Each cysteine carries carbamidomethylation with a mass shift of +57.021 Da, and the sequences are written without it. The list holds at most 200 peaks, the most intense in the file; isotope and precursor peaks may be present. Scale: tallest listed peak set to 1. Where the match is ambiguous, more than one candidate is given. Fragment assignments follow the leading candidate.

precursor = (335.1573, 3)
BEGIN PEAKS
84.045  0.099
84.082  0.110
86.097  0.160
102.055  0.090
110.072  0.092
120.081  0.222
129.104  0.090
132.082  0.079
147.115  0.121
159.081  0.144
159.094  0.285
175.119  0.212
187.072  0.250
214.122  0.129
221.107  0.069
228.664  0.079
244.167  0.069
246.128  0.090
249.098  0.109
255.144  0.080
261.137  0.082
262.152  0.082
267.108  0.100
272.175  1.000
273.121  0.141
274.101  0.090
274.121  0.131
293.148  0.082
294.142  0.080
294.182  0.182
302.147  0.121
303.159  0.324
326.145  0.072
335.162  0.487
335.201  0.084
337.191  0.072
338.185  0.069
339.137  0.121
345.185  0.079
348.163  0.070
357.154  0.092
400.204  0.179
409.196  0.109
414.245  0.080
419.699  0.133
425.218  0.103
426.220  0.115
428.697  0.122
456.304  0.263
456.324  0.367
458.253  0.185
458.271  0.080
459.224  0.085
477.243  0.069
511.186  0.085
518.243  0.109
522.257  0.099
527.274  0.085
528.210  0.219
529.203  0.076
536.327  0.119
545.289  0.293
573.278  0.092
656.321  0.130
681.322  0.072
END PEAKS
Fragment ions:
  175.12 y1
  272.18 y2
  458.25 y3
  545.29 y4
  409.20 y7^2
  187.07 b2
  274.10 b3
  255.14 y2-NH3
  527.27 y4-H2O
  656.32 y5-NH3
  400.20 y7-H2O^2
  528.21 b6-H2O
  335.16 precursor^3
  273.12 internal SGQ
  84.05 imm E-H2O
  102.06 imm E
  159.09 imm W
Putative peptide: GESGQSWPR - 99%
Formula: C42H62N14O15 | Mass error: -1.8 ppm | Backbone bonds with an ion: 6 of 8 | Taxon: Homo sapiens | Precursor neutral mass: 1002.450 Da | Stretches of unproven order: G1-E2, G4-Q5

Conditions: Sample: Homo sapiens. Sample conditions: strain: 201B7 induced pluripotent stem cell line (passage 32); material: cell lysate tryptic digest. Digestion was done with trypsin. Source instrument: TripleTOF 5600.